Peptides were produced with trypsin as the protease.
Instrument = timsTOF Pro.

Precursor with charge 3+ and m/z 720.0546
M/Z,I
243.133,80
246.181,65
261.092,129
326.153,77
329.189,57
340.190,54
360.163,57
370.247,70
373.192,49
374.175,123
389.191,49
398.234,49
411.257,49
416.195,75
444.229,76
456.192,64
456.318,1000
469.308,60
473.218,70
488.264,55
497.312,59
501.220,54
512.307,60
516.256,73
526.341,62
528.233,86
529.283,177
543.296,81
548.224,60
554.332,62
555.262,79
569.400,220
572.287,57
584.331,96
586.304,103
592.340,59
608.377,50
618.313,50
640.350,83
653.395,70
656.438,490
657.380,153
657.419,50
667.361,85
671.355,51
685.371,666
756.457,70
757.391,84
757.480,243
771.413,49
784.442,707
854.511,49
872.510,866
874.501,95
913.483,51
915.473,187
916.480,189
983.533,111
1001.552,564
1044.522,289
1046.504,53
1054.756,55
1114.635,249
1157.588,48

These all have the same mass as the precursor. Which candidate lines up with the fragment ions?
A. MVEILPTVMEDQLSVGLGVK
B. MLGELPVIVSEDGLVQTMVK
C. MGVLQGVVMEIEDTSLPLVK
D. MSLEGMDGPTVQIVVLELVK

Answer C: MGVLQGVVMEIEDTSLPLVK. b and y ions with a match: 3 for A, 1 for B, 15 for C and 1 for D.

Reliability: 99%
Peak annotations: 246.181 (y2), 456.318 (y4), 569.400 (y5), 656.438 (y6), 757.480 (y7), 872.510 (y8), 1001.552 (y9), 1114.635 (y10), 529.283 (b5), 586.304 (b6), 685.371 (b7), 784.442 (b8), 915.473 (b9), 1044.522 (b10), 1157.588 (b11), 854.511 (y8-H2O), 983.533 (y9-H2O), 667.361 (b7-H2O), 657.380 (a7), 243.133 (internal EI), 261.092 (internal ME), 374.175 (internal MEI), 916.480 (b9 13C)